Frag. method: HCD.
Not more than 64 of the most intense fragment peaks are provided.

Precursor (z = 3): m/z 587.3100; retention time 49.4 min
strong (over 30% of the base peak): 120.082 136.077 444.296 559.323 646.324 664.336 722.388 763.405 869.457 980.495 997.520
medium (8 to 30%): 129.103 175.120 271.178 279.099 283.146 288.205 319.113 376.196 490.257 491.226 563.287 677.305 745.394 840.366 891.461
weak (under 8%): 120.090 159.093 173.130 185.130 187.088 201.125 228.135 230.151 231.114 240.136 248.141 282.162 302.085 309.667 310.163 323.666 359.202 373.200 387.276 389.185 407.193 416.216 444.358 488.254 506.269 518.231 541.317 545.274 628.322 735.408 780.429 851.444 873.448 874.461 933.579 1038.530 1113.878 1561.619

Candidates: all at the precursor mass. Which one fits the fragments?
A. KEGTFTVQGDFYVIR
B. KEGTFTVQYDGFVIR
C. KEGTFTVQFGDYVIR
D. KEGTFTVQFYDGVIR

Best fit: D
Matched b and y fragment ions: 10 for A, 10 for B, 12 for C and 14 for D.

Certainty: firm, 99%
Peak annotations: 120.082 Imm-F | 136.077 Imm-Y | 173.130 internal-TV-CO | 175.120 y1 | 201.125 internal-TV | 228.135 internal-VQ | 230.151 a2 | 240.136 b2-H2O | 271.178 y2-NH3 | 279.099 internal-YD | 288.205 y2 | 323.666 b6-H2O²⁺ | 373.200 b7-H2O²⁺ | 387.276 y3 | 407.193 internal-GTFT | 416.216 b4 | 444.296 y4 | 490.257 y8-H2O²⁺ | 541.317 y5-H2O | 545.274 b5-H2O | 559.323 y5 | 563.287 b5 | 646.324 b6-H2O | 664.336 b6 | 722.388 y6 | 735.408 a7 | 745.394 b7-H2O | 763.405 b7 | 851.444 y7-H2O | 869.457 y7 | 873.448 b8-H2O | 891.461 b8 | 980.495 y8-NH3 | 997.520 y8 | 1038.530 b9